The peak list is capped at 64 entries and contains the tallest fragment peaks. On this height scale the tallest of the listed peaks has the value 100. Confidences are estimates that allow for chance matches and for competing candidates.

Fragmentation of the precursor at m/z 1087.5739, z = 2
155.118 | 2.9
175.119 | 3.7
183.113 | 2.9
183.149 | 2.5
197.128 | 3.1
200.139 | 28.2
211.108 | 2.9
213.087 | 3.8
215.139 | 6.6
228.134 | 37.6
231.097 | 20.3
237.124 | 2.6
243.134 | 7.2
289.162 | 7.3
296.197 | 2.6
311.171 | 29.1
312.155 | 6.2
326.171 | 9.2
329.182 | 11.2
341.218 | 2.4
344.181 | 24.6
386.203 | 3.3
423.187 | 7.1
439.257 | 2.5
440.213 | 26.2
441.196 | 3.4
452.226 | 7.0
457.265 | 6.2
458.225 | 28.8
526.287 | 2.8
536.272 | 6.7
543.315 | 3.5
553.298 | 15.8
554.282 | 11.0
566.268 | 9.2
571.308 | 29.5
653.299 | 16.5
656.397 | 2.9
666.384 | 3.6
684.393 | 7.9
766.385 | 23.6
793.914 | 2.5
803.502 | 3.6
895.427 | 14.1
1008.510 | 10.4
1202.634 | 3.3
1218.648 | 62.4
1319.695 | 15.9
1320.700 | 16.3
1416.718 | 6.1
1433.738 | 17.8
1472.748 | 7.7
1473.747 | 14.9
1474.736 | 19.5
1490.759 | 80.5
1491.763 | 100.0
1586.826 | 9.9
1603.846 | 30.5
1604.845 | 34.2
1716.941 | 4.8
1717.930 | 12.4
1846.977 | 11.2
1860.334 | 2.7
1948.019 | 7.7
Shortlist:
- NLTELIGNTPLLELSNYNR 99%
Modifications: none
Elemental formula: C95H156N26O32
Calculated mass: 2173.1379 Da
Mass error: -2.1 ppm
Bond coverage: 16 of 18
Organism: Acetivibrio thermocellus
Measured neutral mass: 2173.133 Da
Ions assigned:
mz,ion
1491.763,y13 isotope
1490.759,y13
1218.648,y10
228.134,b2
1604.845,y14 isotope
1603.846,y14
571.308,b5
311.171,b3-H2O
458.225,b4
200.139,a2
440.213,b4-H2O
344.181,int LTE
766.385,y6
231.097,int TE
1433.738,y12
653.299,y5
1320.700,y11 isotope
1319.695,y11
553.298,b5-H2O
895.427,y7
329.182,b3
554.282,b5-NH3
1008.510,y8
1586.826,y14-NH3
566.268,y4
326.171,int LTE-H2O
684.393,b6
1472.748,y13-H2O
289.162,y2
243.134,int EL
452.226,y3
215.139,int LT
457.265,int LTEL
312.155,b3-NH3
1416.718,y12-NH3
1716.941,y15
213.087,int TE-H2O
175.119,y1
666.384,b6-H2O
543.315,a5
441.196,b4-NH3
386.203,int IGNT
197.128,int LT-H2O
656.397,a6
211.108,b2-NH3
793.914,y14-NH3^2+

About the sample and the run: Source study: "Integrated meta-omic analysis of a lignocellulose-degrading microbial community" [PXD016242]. Experimental condition: organism: SEM1b microbial consortium (Ruminiclostridium thermocellum, Coprothermobacter proteolyticus, Methanothermobacter thermautotrophicus and others); material: cells from culture; medium: spruce cellulose medium; time: 13 h. Digestion: trypsin. Which instrument and fragmentation? Q Exactive and HCD.